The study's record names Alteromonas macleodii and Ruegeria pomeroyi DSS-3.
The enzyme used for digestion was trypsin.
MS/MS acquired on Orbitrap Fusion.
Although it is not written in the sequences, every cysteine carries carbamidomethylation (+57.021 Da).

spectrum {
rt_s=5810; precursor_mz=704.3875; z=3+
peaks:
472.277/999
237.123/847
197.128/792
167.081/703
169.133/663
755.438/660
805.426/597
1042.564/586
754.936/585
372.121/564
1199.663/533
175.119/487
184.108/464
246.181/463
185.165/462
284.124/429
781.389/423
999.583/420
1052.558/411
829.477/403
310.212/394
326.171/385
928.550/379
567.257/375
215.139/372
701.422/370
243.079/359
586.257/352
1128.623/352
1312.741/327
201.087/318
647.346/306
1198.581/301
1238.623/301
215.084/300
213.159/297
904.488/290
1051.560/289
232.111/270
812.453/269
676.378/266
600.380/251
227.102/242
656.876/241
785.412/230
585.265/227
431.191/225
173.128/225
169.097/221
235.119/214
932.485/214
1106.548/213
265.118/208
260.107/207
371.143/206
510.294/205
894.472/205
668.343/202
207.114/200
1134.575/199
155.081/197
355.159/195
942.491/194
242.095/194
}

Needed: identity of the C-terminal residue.
K, lysine.

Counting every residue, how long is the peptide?
19 residues in total.

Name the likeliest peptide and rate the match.
QMELTPVLAEAVQTKPEVK
Conf.: confident

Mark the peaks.
232.11: a2; 242.10: b2-H2O; 243.08: b2-NH3; 246.18: y2; 260.11: b2; 310.21: int(PVL); 326.17: int(PEV); 371.14: b3-H2O; 372.12: b3-NH3; 472.28: y4; 510.29: int(PVLAE); 585.27: b5-H2O; 586.26: b5-NH3; 656.88: y12^2+; 701.42: y6; 754.94: y14^2+; 755.44: y14^2+ iso1; 781.39: b7-H2O; 812.45: y7-NH3; 829.48: y7; 894.47: b8-H2O; 928.55: y8; 999.58: y9; 1128.62: y10; 1199.66: y11; 1312.74: y12

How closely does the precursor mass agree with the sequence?
We calculate m/z 704.3854, so the error is +3.0 ppm.

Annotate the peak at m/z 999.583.
The ion y9 gives the peak at m/z 999.583; it corresponds to the last 9 residues (AVQTKPEVK), charge 1+.